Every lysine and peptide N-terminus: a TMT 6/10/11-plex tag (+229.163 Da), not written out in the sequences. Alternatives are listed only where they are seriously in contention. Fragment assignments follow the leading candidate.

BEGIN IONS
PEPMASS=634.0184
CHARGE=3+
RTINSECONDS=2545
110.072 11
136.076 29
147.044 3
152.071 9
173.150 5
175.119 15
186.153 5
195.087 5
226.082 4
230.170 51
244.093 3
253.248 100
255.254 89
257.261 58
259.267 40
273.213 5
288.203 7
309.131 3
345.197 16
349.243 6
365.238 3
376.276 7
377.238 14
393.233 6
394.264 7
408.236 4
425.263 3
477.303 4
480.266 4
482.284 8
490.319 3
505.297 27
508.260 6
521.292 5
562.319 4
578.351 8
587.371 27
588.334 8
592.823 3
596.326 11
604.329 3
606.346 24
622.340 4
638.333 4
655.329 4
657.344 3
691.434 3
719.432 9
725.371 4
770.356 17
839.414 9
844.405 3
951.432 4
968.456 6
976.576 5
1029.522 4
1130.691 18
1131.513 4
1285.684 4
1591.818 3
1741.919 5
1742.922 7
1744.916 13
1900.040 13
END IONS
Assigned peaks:
* 376.276 = y1
* 490.319 = y2
* 587.371 = y3
* 1130.691 = y6
* 345.197 = b1
* 508.260 = b2
* 655.329 = b3
* 770.356 = b4
* 592.823 = b6++
* 657.344 = b7++
* 480.266 = a2
* 1900.040 = precursor
* 136.076 = imm(Y)
* 230.170 = cleaved tag
ID: DYFDGKEPNK (99%)
PTMs: only the fixed ones
Elemental formula: C78[13C]12H137N16[15N]3O25
Monoisotopic mass: 1899.0347 Da
Explained intensity: 25%
Bonds covered: 8 of 9
Source protein: Luminal-binding protein 4 (KIW84_070677, A0A9D4ZUW7)
Position in protein: 443-452
Protein's organism: Pisum sativum

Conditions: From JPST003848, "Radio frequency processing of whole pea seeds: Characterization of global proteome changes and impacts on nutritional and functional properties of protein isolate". The sample under study is from Lathyrus oleraceus subsp. oleraceus. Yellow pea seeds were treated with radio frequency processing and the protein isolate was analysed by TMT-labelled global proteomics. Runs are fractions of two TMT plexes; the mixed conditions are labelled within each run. Sample details: material: seed protein isolate. The proteins underwent trypsin digestion. Run on Q Exactive.